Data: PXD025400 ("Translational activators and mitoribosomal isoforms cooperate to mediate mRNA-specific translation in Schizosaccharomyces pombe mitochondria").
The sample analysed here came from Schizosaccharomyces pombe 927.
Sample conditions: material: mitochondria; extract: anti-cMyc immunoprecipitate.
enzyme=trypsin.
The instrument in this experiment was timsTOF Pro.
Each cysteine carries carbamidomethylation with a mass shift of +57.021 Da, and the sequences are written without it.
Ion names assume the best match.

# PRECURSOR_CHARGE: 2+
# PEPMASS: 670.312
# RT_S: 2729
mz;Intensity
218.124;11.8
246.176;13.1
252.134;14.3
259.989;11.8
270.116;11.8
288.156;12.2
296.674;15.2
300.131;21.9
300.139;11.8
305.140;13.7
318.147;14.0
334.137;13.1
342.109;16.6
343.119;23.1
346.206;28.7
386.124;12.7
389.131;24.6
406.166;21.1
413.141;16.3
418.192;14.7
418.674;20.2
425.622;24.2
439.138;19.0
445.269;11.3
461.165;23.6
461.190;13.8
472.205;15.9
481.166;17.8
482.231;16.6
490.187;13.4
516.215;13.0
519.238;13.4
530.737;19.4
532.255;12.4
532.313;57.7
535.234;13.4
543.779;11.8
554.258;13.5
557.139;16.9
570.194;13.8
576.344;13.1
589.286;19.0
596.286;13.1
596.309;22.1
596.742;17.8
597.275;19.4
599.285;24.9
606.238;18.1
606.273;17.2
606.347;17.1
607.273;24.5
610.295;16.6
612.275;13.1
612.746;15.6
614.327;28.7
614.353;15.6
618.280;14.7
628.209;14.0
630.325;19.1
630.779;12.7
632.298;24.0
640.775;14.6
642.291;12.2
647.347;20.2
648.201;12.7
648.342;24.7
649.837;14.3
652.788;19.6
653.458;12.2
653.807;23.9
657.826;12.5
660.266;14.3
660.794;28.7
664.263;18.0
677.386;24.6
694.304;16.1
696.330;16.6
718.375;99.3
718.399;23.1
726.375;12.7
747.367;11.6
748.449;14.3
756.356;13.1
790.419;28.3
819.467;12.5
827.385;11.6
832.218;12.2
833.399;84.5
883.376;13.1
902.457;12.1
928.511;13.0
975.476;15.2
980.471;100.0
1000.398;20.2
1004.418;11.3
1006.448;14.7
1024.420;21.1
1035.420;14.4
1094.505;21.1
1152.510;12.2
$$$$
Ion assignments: 346.206 [y4]; 445.269 [y5]; 532.313 [y6]; 647.347 [y7]; 718.375 [y8]; 833.399 [y9]; 980.471 [y10]; 1094.505 [y11]; 482.231 [y10-NH3++]; 589.286 [y12-H2O++]; 618.280 [y13-NH3++]; 343.119 [b4-NH3]; 490.187 [b5-NH3]; 334.137 [int(FDA)]; 389.131 [int(DADS)]
ID: SGTNFDADSVAGAK
Certainty: 99%
Other possibilities: -
Mods: none
Chemical formula: C55H86N16O23
Backbone bonds with an ion: 8 of 13
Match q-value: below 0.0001
From protein: Putative phospho-2-dehydro-3-deoxyheptonate aldolase (SPAC24H6.10c, Q09755)
Taxon: Schizosaccharomyces pombe